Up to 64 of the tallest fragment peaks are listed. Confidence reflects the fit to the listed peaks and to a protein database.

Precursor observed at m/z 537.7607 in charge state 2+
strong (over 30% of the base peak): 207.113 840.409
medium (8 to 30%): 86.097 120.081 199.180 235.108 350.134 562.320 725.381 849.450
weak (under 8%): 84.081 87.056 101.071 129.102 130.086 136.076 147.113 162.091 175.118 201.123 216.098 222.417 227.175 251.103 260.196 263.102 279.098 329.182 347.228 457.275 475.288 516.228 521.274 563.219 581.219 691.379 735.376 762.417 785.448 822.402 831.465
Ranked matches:
  SFDYSQSLK (confident, 99%)
Formula: C48H71N11O17; Precursor mass error: +3.6 ppm; Matched intensity: 81%; Cleavages seen: 7 of 8; Residues the ladder does not order: S1-F2
Peak assignments:
ion	m/z
Imm-K-NH3	84.081
Imm-L/I	86.097
Imm-Q	101.071
Imm-F	120.081
y1-H2O	129.102
y1-NH3	130.086
Imm-Y	136.076
y1	147.113
int. SL	201.123
a2	207.113
int. SQ	216.098
b2	235.108
int. YS	251.103
y2	260.196
int. FD	263.102
int. DY	279.098
int. QSL	329.182
y3	347.228
b3	350.134
y4-H2O	457.275
y4	475.288
y5	562.320
y6	725.381
y7-H2O	822.402
y7	840.409

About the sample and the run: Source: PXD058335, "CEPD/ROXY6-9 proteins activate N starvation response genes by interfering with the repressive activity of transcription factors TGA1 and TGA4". Sample source (organism): Arabidopsis thaliana. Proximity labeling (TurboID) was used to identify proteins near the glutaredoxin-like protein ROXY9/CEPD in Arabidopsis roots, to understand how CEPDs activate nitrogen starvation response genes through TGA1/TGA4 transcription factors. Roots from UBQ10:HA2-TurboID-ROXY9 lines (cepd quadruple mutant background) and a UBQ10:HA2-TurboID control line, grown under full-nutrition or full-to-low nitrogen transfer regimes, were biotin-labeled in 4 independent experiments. Recorded for this sample: strain: Col-0; material: root; treatment: biotin 150 µM, 1 h; extract: streptavidin pull-down of biotinylated proteins. Proteolysis was carried out with trypsin. Mass spectrometer used: Q Exactive HF. The peak lists were processed by MaxQuant, which moves fragments of known charge to their 1+ m/z.